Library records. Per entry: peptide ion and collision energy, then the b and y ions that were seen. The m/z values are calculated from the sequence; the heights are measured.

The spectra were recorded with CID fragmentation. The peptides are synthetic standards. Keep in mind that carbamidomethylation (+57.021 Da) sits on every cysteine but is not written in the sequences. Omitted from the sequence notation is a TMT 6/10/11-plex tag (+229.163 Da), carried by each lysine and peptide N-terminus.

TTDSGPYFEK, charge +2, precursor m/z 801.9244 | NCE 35
331.218 50 b1
376.276 170 y1
432.266 40 b2
505.318 90 y2
528.782 30 y7²⁺
547.292 829 b3
634.325 100 b4
652.387 110 y3
691.346 110 b5
815.450 20 y4
912.503 180 y5
951.462 80 b7
969.524 180 y6
1056.556 999 y7
1098.531 90 b8
1171.583 100 y8
1227.573 210 b9
1272.631 110 y9

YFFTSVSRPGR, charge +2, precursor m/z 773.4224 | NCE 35
329.193 512 y3
393.234 589 b1
430.241 26 y8²⁺
485.294 51 y4
540.302 512 b2
572.326 128 y5
577.309 51 y10²⁺
609.329 615 b8²⁺
657.856 102 b9²⁺
671.395 102 y6
686.367 999 b10²⁺
687.370 563 b3
758.427 435 y7
788.418 256 b4
859.474 205 y8
875.450 256 b5
974.518 282 b6
1006.543 230 y9
1061.551 230 b7
1153.611 230 y10
1217.652 538 b8
1371.726 256 b10

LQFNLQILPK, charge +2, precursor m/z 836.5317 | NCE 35
343.254 80 b1
376.276 210 y1
470.823 10 y6²⁺
471.313 160 b2
473.328 999 y2
586.413 260 y3
618.381 90 b3
665.408 20 y9²⁺
699.497 140 y4
732.424 230 b4
845.508 100 b5
940.639 80 y6
973.567 360 b6
1054.682 90 y7
1086.651 440 b7
1199.735 749 b8
1201.751 130 y8
1296.788 20 b9
1329.809 70 y9

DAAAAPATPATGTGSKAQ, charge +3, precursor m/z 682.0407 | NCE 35
218.114 40 y2
345.197 40 b1
410.740 20 y6²⁺
416.234 10 b2
439.251 30 y7²⁺
487.271 20 b3
489.775 60 y8²⁺
525.293 30 y9²⁺
558.308 60 b4
573.819 200 y10²⁺
575.371 130 y3
624.343 110 y11²⁺
629.346 260 b5
659.862 90 y12²⁺
662.403 150 y4
708.388 50 y13²⁺
719.425 110 y5
726.398 50 b6
743.907 20 y14²⁺
779.425 20 y15²⁺
797.435 60 b7
814.944 20 y16²⁺
820.473 60 y6
850.462 40 y17²⁺
877.494 70 y7
898.483 350 b8
914.004 999 b16²⁺
949.523 500 b17²⁺
978.542 20 y8
1049.579 10 y9
1066.573 40 b10
1146.632 40 y10
1167.621 20 b11

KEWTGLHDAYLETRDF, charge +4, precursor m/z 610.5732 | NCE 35
358.739 20 b2²⁺
422.863 10 y10³⁺
437.214 20 y3
437.592 110 b7³⁺
451.779 50 b3²⁺
475.935 999 b8³⁺
499.614 999 b9³⁺
530.813 50 b5²⁺
538.262 180 y4
553.968 619 b10³⁺
565.262 20 y9²⁺
587.428 320 b1
591.663 90 b11³⁺
633.791 20 y10²⁺
634.677 150 b12³⁺
655.885 70 b7²⁺
667.305 210 y5
668.359 90 b13³⁺
713.398 60 b8²⁺
720.393 30 b14³⁺
748.917 90 b9²⁺
758.735 40 b15³⁺
780.389 240 y6
830.448 80 b10²⁺
943.452 150 y7
1014.489 70 y8
1129.516 40 y9

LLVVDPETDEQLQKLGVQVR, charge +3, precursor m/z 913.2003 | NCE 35
343.254 50 b1
402.246 10 y3
456.338 70 b2
555.407 70 b3
558.336 30 y5
635.414 10 y9²⁺
654.475 50 b4
671.420 30 y6
699.443 50 y10²⁺
763.964 210 y11²⁺
769.502 440 b5
821.478 20 y12²⁺
872.002 50 y13²⁺
985.049 999 y15²⁺
995.597 20 b7
1028.678 30 y7
1034.091 50 b14²⁺
1042.563 40 y16²⁺
1090.633 40 b15²⁺
1092.097 70 y17²⁺
1119.143 20 b16²⁺
1141.631 50 y18²⁺
1156.736 20 y8
1168.677 20 b17²⁺
1198.173 80 y19²⁺
1211.672 50 b9
1232.707 20 b18²⁺
1269.820 10 y9
1282.241 50 b19²⁺
1340.715 10 b10

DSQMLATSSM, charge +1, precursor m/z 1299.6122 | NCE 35
432.229 60 b2
560.288 410 b3
691.328 739 b4
804.412 999 b5
875.449 999 b6
955.422 10 y9
976.497 509 b7
1063.529 230 b8
1150.561 170 b9

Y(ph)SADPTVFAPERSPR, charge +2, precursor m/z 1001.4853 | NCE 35
473.200 20 b1
515.305 30 y4
560.232 10 b2
628.841 60 y11²⁺
631.269 20 b3
741.400 60 y6
746.296 999 b4
812.437 50 y7
914.429 10 b14²⁺
944.396 50 b6
959.506 50 y8
1043.465 10 b7
1058.574 20 y9
1190.533 40 b8
1256.675 889 y11
1261.570 50 b9
1487.666 20 b11